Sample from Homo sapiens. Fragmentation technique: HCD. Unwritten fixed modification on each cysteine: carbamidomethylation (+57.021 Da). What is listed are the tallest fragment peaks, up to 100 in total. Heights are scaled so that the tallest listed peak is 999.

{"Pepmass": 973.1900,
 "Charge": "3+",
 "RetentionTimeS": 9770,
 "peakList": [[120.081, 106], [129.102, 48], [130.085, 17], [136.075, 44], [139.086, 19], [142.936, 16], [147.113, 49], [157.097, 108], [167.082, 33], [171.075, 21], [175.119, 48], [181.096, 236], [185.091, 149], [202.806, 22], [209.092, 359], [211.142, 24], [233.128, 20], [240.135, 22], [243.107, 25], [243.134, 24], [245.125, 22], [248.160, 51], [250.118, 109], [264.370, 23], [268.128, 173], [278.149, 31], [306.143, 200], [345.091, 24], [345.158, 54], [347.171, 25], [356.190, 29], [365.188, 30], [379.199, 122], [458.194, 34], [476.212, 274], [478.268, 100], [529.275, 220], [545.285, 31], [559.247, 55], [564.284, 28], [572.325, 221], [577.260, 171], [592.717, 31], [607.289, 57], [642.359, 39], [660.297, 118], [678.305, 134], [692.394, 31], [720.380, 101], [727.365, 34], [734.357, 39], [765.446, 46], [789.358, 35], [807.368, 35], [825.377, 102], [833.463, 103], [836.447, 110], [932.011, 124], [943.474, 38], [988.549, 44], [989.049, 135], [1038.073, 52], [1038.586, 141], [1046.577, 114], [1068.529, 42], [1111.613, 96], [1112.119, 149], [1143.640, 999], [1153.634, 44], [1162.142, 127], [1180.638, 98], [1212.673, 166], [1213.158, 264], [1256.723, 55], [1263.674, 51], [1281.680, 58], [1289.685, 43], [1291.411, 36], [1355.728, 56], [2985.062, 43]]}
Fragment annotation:
imm(F) 120.081
y1-H2O 129.102
y1-NH3 130.085
y1 147.113
internal-PS-CO 157.097
internal-PS-H2O 167.082
a2 181.096
internal-PS 185.091
b2 209.092
internal-LP 211.142
internal-NQ 243.107
y2 248.160
a3 278.149
b3 306.143
internal-LNQ 356.190
y3 379.199
b5-H2O 476.212
y4 478.268
y11^2 572.325
b6-H2O 577.260
b7-H2O 678.305
y6 692.394
b8-H2O 825.377
y8 836.447
y17^2 932.011
y18^2 988.549
y19^2 1038.073
y10 1046.577
y20^2 1111.613
y20^2 iso1 1112.119
y11 1143.640
y21-NH3^2 1153.634
y21^2 1162.142
y22^2 1212.673
y12 1256.723
Candidates:
- [Gln->pyro-Glu]-QPPSTTTFVLNQINHLPPLGSTIVMTK | highly likely
PTMs: cyclisation to pyroglutamate on the N-terminus | Mass error: +2.1 ppm | Bond coverage: 17 of 26 | Neutral mass: 2916.548 Da | Residues whose order the peaks leave open: Q1-P2, S4-T5, N11-H15, P18-L19, G20-S21, T22-I23